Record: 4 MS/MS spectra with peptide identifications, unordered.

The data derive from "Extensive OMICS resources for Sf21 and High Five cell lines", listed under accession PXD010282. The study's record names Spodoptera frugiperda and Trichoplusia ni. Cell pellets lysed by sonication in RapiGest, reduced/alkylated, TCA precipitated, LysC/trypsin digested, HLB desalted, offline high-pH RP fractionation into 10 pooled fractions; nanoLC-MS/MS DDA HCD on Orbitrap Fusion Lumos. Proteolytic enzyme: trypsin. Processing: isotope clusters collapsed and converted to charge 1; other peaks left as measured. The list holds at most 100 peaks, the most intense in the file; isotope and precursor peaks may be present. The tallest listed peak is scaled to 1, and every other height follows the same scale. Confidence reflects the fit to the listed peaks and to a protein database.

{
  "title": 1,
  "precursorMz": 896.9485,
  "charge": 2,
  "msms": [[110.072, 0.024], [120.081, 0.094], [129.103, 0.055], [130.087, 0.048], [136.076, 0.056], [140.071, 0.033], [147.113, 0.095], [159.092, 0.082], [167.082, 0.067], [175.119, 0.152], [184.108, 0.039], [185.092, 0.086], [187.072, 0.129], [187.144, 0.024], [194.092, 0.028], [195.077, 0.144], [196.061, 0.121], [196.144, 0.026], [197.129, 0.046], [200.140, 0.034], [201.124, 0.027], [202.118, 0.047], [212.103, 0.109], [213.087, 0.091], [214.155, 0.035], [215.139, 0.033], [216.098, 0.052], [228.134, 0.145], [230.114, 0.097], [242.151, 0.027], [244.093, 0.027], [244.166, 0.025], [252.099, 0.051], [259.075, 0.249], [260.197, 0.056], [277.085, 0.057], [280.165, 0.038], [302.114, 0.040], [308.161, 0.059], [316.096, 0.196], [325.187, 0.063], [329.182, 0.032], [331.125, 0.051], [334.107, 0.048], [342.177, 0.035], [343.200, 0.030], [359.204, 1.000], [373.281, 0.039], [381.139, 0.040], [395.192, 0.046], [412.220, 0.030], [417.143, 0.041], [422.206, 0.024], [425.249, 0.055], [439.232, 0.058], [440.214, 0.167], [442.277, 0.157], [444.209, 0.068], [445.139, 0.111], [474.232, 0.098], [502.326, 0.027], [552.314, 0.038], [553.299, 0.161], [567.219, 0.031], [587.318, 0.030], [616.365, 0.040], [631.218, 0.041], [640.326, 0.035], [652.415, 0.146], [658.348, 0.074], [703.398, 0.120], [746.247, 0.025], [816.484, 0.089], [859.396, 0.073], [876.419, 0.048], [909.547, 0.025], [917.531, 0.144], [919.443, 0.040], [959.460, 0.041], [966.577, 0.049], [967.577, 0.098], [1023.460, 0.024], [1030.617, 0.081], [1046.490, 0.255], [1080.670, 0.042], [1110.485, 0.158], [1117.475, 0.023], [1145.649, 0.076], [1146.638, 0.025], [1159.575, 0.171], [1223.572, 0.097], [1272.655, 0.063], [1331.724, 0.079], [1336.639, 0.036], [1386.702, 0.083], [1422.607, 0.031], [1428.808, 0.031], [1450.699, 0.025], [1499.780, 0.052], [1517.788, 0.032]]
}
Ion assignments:
ion	m/z
y(1)	175.119
y(3)	359.204
y(4)	474.232
y(5)	587.318
y(6)	658.348
y(7)	876.419
y(8)	1023.460
y(9)	1110.485
y(10)	1223.572
y(11)	1336.639
y(12)	1450.699
b(2)	230.114
b(3)	343.200
y(3)-NH3	342.177
y(7)-NH3	859.396
y(8)-CH4SO	959.460
y(9)-CH4SO	1046.490
y(10)-CH4SO	1159.575
y(11)-CH4SO	1272.655
y(12)-CH4SO	1386.702
y(13)-CH4SO	1499.780
b(2)-H2O	212.103
b(2)-NH3	213.087
b(3)-H2O	325.187
b(4)-H2O	439.232
b(4)-NH3	440.214
b(5)-H2O	552.314
b(5)-NH3	553.299
a(2)	202.118
internal-TLN	329.182
imm(W)	159.092
Suggested sequence: QTLNLLSM[Oxidation]W[Dioxidation]AIDPSR 90%

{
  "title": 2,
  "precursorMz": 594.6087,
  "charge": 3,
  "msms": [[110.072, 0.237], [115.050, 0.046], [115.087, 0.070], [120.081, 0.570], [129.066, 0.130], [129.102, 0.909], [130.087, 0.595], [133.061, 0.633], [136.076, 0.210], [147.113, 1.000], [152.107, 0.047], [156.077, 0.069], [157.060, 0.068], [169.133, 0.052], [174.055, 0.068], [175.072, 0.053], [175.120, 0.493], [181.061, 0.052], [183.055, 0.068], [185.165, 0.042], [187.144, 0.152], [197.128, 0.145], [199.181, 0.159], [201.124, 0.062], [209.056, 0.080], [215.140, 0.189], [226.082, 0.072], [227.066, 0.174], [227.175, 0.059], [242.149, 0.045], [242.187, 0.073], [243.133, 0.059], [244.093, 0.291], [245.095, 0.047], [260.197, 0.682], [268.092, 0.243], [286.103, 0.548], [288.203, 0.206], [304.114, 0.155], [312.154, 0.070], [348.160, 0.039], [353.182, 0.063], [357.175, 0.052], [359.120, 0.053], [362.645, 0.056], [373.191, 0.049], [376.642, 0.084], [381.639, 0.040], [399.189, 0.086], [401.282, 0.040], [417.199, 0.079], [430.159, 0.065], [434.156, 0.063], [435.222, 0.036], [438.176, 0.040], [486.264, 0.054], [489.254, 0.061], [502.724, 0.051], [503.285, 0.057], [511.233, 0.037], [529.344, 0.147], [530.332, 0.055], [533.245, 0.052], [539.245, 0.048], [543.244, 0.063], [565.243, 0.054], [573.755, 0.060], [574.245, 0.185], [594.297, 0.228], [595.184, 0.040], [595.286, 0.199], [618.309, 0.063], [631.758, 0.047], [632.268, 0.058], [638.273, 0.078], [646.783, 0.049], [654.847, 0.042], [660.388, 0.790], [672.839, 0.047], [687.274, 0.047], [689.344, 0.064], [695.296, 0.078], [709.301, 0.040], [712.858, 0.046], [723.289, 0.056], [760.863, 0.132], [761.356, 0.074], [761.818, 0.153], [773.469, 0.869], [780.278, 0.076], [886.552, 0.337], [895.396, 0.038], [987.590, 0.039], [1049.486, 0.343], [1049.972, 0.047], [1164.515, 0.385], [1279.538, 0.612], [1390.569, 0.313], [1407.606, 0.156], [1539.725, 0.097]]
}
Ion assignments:
ion	m/z
y(1)	147.113
y(2)	260.197
y(4)	503.285
y(5)	618.309
y(6)	689.344
b(2)	244.093
b(3)	359.120
b(10)	1164.515
b(11)	1279.538
b(12)	1407.606
y(1)-H2O	129.102
y(1)-NH3	130.087
y(2)-H2O	242.187
y(9)-NH3²⁺	533.245
y(13)-H2O²⁺	760.863
y(13)-NH3²⁺	761.356
b(2)-H2O	226.082
b(2)-NH3	227.066
b(12)-NH3	1390.569
internal-QDI	357.175
internal-ADQD	430.159
b(2) 13C	245.095
Suggested sequence: DQDDLLELLADQDIK, carrying a calcium ion in place of two protons (+37.947 Da) at an undetermined site 90%

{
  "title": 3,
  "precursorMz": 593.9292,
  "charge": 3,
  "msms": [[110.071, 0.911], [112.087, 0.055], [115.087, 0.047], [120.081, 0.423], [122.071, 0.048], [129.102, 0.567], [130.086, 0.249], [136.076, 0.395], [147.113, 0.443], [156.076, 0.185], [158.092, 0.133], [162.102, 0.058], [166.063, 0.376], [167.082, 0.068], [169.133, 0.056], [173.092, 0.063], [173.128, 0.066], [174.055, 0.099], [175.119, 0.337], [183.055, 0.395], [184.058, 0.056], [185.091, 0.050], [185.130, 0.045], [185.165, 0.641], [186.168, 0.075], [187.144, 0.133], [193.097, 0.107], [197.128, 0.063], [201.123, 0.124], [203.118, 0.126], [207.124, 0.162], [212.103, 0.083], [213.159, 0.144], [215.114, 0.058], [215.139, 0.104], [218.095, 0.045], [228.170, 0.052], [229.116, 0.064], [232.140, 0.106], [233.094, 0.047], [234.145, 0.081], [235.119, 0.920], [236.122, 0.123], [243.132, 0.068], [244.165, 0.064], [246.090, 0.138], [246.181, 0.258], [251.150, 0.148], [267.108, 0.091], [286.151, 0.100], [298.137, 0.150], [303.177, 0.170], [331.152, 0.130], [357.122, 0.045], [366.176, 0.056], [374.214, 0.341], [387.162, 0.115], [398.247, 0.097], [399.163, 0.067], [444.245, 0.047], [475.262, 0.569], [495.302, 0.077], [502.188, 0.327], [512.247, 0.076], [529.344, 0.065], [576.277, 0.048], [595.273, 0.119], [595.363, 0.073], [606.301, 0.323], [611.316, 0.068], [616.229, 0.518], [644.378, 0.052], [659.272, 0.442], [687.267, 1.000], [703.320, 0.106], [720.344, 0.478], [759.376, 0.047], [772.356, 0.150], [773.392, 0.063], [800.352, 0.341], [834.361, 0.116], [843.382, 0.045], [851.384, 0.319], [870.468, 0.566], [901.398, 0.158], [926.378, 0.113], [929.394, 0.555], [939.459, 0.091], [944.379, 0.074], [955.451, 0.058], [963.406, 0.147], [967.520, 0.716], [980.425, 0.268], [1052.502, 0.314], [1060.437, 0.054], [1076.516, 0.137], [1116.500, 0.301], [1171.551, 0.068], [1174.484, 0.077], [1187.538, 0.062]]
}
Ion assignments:
ion	m/z
y(1)	175.119
y(2)	232.140
y(3)	303.177
y(4)	374.214
y(5)	475.262
y(6)	606.301
y(7)	720.344
y(8)	851.384
y(9)	980.425
b(3)	387.162
b(4)	502.188
b(5)	616.229
b(6)	687.267
b(7)	800.352
b(8)	929.394
b(9)	1060.437
b(10)	1174.484
y(1)-NH3	158.092
y(2)-NH3	215.114
y(3)-NH3	286.151
y(7)-NH3	703.320
y(8)-NH3	834.361
y(9)-NH3	963.406
a(6)	659.272
a(7)	772.356
a(8)	901.398
imm(R-NH3)	112.087
Suggested sequence: RDDDNALEMNMTAAGR 99%

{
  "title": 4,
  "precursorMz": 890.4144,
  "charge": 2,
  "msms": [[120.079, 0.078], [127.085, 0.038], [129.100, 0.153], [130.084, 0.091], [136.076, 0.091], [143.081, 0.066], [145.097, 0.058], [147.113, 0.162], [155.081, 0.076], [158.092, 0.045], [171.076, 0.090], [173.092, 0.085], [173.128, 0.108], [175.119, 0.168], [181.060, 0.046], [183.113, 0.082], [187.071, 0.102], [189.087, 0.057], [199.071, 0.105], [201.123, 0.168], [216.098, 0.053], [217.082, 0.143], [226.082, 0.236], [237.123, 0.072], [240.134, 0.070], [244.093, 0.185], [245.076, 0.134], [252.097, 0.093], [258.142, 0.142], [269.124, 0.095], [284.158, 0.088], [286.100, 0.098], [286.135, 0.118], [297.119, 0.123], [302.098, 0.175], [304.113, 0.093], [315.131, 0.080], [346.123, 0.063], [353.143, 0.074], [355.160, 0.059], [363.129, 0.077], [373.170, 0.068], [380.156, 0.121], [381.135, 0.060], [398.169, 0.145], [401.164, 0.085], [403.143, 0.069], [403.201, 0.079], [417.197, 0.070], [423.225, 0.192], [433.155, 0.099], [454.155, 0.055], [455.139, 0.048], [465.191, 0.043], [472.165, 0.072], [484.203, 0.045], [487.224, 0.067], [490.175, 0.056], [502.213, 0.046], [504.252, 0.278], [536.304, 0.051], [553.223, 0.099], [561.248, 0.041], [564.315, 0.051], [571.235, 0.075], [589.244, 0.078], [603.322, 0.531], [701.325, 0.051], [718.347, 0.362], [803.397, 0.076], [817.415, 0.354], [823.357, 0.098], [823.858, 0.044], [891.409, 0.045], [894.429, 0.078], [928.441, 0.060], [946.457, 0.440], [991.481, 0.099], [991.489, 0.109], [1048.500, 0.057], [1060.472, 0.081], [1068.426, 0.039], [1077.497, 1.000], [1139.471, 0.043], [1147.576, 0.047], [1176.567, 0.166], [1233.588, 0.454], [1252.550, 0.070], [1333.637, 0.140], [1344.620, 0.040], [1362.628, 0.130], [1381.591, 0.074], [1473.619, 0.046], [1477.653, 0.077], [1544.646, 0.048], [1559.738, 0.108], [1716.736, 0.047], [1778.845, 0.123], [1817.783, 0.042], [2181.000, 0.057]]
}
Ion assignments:
ion	m/z
y(1)	175.119
y(3)	403.201
y(4)	504.252
y(5)	603.322
y(6)	718.347
y(7)	817.415
y(8)	946.457
y(9)	1077.497
y(10)	1176.567
y(11)	1233.588
y(12)	1362.628
y(13)	1477.653
b(2)	201.123
b(4)	417.197
y(1)-NH3	158.092
y(4)-NH3	487.224
y(6)-NH3	701.325
y(8)-H2O	928.441
y(9)-NH3	1060.472
y(12)-H2O	1344.620
b(2)-H2O	183.113
b(3)-H2O	284.158
a(2)	173.128
internal-ST-H2O	171.076
internal-EG	187.071
internal-ST	189.087
internal-TD-H2O	199.071
internal-TN	216.098
internal-TD	217.082
internal-DE	245.076
internal-DEG	302.098
internal-STD	304.113
internal-TDE	346.123
internal-DEGV	401.164
internal-TDEG	403.143
internal-STDE	433.155
Suggested sequence: ISTDEGVMEVDVTNNR picked at isotope +1 99%